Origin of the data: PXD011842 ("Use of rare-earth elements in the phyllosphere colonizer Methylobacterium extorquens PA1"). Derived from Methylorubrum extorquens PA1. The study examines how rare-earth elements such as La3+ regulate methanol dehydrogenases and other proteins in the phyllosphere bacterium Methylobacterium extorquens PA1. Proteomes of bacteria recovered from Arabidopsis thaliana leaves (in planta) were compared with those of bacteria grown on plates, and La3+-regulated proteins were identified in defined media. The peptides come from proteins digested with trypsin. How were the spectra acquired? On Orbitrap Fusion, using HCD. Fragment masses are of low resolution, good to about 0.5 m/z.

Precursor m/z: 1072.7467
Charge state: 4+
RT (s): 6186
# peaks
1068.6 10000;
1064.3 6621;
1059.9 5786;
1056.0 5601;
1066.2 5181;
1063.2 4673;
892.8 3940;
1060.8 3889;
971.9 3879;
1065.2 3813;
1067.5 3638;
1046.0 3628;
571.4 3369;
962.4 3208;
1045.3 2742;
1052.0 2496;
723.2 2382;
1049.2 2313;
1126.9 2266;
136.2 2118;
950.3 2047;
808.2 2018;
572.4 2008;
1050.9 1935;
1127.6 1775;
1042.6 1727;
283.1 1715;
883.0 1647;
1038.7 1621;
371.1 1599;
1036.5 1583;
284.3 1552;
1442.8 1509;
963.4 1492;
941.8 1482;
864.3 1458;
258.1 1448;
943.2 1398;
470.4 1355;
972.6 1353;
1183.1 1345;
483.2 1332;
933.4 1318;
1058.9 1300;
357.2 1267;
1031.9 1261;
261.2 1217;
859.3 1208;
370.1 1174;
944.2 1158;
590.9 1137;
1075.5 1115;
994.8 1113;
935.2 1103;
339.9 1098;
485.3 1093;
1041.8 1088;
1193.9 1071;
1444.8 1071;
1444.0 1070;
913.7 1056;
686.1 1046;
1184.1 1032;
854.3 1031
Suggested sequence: IGGGTNWGWYAYDPGTNLIYFGTGNPAPWNETMRPGDNK (fairly confident)
Chemical formula: C195H271N51O58S | Theoretical neutral mass: 4286.9545 Da | Precursor error: +0.7 ppm | Observed mass: 4286.958 Da | Residues whose order the peaks leave open: I1-Y10, Y12-L18, T23-A27, P28-D37, N38-K39
Marked peaks: 1068.6 prec-H2O++++; 1066.2 y29+++; 971.9 y18++; 962.4 b18++; 1045.3 y19++; 723.2 y12++; 1126.9 y20++; 136.2 imm. Y; 1042.6 y28+++; 943.2 y17++; 1183.1 y21++; 483.2 b6-NH3; 261.2 y2; 1075.5 b10-NH3; 1444.8 y12